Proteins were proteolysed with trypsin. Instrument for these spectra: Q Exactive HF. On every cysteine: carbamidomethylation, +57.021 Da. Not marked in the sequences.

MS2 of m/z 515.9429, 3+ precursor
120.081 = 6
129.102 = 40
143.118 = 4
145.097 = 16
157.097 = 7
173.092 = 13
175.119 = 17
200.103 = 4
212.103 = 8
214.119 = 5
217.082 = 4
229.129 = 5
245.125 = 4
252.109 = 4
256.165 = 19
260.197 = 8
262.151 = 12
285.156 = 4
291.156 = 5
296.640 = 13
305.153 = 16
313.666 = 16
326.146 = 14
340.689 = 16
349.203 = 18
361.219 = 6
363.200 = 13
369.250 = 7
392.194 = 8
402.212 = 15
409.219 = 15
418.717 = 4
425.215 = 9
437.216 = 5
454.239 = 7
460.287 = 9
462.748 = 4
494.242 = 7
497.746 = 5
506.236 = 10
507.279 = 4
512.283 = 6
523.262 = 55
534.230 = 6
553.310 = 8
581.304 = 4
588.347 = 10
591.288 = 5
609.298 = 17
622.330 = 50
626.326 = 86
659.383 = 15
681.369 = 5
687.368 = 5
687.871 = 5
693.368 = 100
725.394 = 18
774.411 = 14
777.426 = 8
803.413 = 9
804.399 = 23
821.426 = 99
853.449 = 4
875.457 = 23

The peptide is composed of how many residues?
14 residues long.

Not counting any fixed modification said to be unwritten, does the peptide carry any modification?
No reportable modification.

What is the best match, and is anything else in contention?
TAKPNNVQAVNFSR 99%

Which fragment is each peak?
175.119 is y1 | 262.151 is y2 | 409.219 is y3 | 523.262 is y4 | 622.330 is y5 | 693.368 is y6 | 821.426 is y7 | 687.368 is y12 2+ | 173.092 is b2 | 512.283 is b5 | 626.326 is b6 | 313.666 is b6 2+ | 725.394 is b7 | 363.200 is b7 2+ | 853.449 is b8 | 462.748 is b9 2+ | 245.125 is y2-NH3 | 392.194 is y3-NH3 | 506.236 is y4-NH3 | 803.413 is y7-H2O | 804.399 is y7-NH3 | 402.212 is y7-H2O 2+ | 609.298 is b6-NH3 | 305.153 is b6-NH3 2+ | 418.717 is b8-NH3 2+ | 454.239 is b9-NH3 2+ | 145.097 is a2 | 200.103 is int(QA) | 212.103 is int(PN) | 214.119 is int(NV) | 285.156 is int(AVN) | 326.146 is int(PNN) | 425.215 is int(PNNV) | 120.081 is imm. F | 687.871 is y12 2+ 13C

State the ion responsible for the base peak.
m/z: 693.368 | Ion: y6 | Description: the last 6 residues (AVNFSR), charge 1+